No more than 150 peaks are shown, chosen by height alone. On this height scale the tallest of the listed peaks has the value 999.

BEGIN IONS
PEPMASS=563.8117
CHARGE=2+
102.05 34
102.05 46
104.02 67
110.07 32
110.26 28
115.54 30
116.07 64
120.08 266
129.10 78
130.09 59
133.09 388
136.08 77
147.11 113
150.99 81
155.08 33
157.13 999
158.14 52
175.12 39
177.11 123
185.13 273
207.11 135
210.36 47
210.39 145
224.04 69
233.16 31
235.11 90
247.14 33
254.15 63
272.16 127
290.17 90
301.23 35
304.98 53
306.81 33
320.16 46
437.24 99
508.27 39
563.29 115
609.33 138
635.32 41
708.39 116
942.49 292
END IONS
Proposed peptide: AISFVTAFE(me)K
Assignment confidence: highly likely, 90%
Could also be: nothing close
Modified residues: methylation on E9; Formula: C54H83N11O15; Calculated monoisotopic mass: 1125.6070 Da; Error: +1.6 ppm; Intensity explained: 66%; Bonds covered: 8 of 9; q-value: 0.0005; Organism: Bacillus subtilis; Order taken from the database: A1-I2
Annotation: 120.08 F immonium, 129.10 y(1)-H2O, 130.09 y(1)-NH3, 147.11 y(1), 157.13 a(2), 158.14 a(2) isotope, 185.13 b(2), 207.11 int SF-CO, 235.11 int SF, 247.14 int FV, 254.15 b(3)-H2O, 272.16 b(3), 290.17 y(2), 320.16 int TAF, 437.24 y(3), 508.27 y(4), 609.33 y(5), 708.39 y(6), 942.49 y(8)

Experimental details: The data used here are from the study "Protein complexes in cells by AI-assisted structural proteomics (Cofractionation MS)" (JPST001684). The origin of the sample is Bacillus subtilis subsp. subtilis str. 168. Sample conditions: strain: 168. The peptides result from digestion with trypsin. The instrument in this experiment was Q Exactive.